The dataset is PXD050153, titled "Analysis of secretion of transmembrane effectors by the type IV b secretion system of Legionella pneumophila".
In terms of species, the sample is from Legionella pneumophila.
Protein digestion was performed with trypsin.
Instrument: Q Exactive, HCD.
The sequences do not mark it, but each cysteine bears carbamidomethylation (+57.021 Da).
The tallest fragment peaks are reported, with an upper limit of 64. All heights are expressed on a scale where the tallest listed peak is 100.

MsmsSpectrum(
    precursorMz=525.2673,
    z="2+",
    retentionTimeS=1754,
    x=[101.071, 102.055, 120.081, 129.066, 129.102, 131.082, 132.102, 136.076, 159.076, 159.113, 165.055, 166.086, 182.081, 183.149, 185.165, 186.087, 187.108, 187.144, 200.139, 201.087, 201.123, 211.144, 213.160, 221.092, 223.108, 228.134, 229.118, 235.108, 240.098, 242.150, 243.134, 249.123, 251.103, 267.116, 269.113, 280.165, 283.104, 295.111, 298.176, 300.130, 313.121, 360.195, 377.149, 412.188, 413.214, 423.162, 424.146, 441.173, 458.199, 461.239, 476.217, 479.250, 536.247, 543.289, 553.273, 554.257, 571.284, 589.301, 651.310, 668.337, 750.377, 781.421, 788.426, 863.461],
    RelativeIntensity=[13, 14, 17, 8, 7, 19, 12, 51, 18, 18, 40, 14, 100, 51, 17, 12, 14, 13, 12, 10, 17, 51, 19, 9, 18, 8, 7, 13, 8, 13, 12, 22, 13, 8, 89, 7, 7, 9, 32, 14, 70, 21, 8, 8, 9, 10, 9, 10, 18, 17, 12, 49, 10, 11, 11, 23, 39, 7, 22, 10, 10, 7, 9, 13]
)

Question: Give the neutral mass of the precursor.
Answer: 1048.520 Da, where the mass equals 2 times (m/z − 1.00728).

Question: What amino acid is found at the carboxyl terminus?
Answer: Y, that is, tyrosine.

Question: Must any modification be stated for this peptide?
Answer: None.

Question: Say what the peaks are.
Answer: immonium Q 101.071; a2 131.082; immonium Y 136.076; b2 159.076; y1 182.081; y2-H2O 251.103; y2 269.113; int PLS-H2O 280.165; int PLS 298.176; int GQN 300.130; int GQNI 413.214; b5-NH3 441.173; b5 458.199; y4-H2O 461.239; y4 479.250; a6 543.289; b6-H2O 553.273; b6-NH3 554.257; b6 571.284; b7-NH3 651.310; b7 668.337; b8 781.421

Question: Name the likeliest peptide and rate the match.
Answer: SAGQNIPLSY (very strong, 99%)

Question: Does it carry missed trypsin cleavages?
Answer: No site was missed.